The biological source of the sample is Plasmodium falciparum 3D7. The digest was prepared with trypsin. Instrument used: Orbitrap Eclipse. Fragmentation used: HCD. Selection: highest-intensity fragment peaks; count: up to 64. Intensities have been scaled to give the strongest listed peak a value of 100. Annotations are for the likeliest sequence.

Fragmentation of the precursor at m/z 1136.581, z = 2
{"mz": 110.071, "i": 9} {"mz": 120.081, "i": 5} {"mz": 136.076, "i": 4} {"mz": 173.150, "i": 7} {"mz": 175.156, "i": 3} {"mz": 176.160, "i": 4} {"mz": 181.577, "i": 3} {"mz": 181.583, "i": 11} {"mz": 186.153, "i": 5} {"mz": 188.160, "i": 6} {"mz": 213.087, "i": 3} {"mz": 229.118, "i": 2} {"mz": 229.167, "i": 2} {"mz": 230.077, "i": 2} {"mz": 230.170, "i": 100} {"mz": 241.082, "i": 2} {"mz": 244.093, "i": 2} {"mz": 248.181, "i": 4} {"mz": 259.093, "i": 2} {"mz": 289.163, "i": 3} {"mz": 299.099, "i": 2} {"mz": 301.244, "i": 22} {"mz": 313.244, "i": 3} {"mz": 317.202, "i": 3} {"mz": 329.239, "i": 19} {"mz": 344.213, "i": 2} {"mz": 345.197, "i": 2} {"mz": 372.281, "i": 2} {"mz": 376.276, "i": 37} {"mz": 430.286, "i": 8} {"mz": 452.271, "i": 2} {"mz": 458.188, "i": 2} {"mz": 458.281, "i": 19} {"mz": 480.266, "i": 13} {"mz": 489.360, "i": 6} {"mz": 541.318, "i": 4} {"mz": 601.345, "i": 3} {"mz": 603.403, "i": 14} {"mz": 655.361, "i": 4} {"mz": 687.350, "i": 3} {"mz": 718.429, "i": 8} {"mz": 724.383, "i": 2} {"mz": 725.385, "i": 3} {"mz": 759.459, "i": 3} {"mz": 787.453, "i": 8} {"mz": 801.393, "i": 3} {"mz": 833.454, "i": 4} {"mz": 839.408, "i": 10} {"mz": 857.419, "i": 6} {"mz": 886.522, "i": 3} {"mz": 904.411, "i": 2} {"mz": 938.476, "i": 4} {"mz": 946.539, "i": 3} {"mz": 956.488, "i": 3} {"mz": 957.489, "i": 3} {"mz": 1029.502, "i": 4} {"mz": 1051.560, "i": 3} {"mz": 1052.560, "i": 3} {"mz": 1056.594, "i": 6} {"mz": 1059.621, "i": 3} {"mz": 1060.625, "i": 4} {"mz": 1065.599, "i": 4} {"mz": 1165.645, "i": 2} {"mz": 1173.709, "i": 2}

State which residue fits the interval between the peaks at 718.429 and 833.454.
The step is 115.025; aspartate (D) has residue mass 115.027 and matches it.

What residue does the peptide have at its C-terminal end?
K (lysine).

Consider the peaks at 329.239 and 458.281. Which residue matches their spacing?
The separation is 129.042, consistent with glutamate (E) at residue mass 129.043.

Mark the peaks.
mz,ion
376.276,y(1) +K[+229.1629]
489.360,y(2) +I
603.403,y(3) +N
718.429,y(4) +D
833.454,y(5) +D
946.539,y(6) +L
1059.621,y(7) +L
329.239,b(1) +[+229.1629]-V
458.281,b(2) +E
541.318,b(3)-CH4SO
655.361,b(4)-CH4SO
301.244,a(1)
430.286,a(2)
458.188,internal-LDDN
230.170,whole tag
1060.625,y(7)+i

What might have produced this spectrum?
- [+229.1629]-VEM[+15.9949]NS[+79.9663]DVILLDDNIK[+229.1629] [99%]

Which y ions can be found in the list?
y1, y2, y3, y4, y5, y6 and y7.

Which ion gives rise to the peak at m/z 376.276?
The peak at m/z 376.276 belongs to y(1), i.e. the last residue (K), charge 1+.

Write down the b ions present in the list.
b1 and b2.

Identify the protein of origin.
Putative histone-lysine N-methyltransferase 1 (SET1, C6KTD2), residues 2925 to 2939.